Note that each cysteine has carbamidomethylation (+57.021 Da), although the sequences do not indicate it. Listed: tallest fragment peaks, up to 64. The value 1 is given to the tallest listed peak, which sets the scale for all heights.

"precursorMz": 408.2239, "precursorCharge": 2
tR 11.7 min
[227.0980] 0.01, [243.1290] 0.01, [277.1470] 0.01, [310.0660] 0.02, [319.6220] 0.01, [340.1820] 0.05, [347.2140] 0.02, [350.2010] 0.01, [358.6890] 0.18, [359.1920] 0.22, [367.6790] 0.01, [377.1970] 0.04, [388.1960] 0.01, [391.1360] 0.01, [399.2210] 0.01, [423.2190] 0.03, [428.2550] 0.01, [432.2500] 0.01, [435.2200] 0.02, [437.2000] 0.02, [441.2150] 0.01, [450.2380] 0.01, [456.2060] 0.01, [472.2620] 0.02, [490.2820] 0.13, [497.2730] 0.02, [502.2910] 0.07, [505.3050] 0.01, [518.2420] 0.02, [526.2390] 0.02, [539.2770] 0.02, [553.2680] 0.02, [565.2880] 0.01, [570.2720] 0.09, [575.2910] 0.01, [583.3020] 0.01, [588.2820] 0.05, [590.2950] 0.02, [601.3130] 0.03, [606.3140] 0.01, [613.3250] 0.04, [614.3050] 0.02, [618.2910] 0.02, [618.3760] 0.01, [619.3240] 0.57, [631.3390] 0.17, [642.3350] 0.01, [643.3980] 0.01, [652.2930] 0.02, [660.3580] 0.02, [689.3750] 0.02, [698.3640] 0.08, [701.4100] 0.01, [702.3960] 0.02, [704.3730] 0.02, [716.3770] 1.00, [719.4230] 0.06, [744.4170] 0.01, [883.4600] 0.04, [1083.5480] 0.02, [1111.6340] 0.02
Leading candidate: VPELTEK
Estimated confidence: strong
PTMs: none; Molecular formula: C36H62N8O13; Calculated mass: 814.4436 Da; Error: -12.7 ppm; Cleavages seen: 4 of 6; Protein match: Probable electron transfer flavoprotein subunit alpha (PDIGIT_LOCUS7168, A0A9W4XJD6); Protein positions: 339-345; Measured neutral mass: 814.433 Da; Stretches of unproven order: T5-K7
Labelled peaks:
| m/z | ion |
|---|---|
| 227.0980 | int PE |
| 243.1290 | int EL |
| 340.1820 | int PEL |
| 358.6890 | y6^2 |
| 359.1920 | y3-H2O |
| 377.1970 | y3 |
| 399.2210 | precursor-H2O^2 |
| 490.2820 | y4 |
| 570.2720 | int PELTE |
| 601.3130 | y5-H2O |
| 619.3240 | y5 |
| 698.3640 | y6-H2O |
| 716.3770 | y6 |

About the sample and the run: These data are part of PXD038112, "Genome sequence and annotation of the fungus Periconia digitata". The sample is from Periconia digitata. The sample: strain: Y3 (CNCM I-4278); material: mycelium. Digestion: trypsin. Run on timsTOF Pro.